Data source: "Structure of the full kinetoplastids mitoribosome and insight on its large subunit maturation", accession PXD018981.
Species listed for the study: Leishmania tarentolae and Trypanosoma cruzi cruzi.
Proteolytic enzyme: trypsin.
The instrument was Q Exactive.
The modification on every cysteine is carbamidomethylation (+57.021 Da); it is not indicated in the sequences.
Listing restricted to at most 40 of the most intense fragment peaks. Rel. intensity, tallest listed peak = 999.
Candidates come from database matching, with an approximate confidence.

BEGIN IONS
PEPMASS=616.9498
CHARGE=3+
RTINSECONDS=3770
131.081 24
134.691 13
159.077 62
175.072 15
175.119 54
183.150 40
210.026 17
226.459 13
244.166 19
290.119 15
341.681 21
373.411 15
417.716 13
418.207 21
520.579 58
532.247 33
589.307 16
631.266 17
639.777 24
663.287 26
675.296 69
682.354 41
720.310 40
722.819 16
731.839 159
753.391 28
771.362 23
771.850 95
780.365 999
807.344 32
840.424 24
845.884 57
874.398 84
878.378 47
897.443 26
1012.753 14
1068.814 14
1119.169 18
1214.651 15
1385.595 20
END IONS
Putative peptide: TGMPLAREDASGMNNER [very high, 99%]
Modified residues: none
Calculated mass: 1847.8254 Da
Precursor mass error: +1.2 ppm
Intensity explained: 85%
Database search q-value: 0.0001
Fragment assignments:
a2	131.081
b2	159.077
y1	175.119
b3	290.119
y3	418.207
y14^3	520.579
y4	532.247
y11-NH3^2	631.266
y11^2	639.777
y5	663.287
y12^2	675.296
int PLARED	682.354
y6	720.310
y13^2	731.839
y14-H2O^2	771.362
y14-NH3^2	771.850
y14^2	780.365
y7	807.344
y15^2	845.884
y16^2	874.398
y8	878.378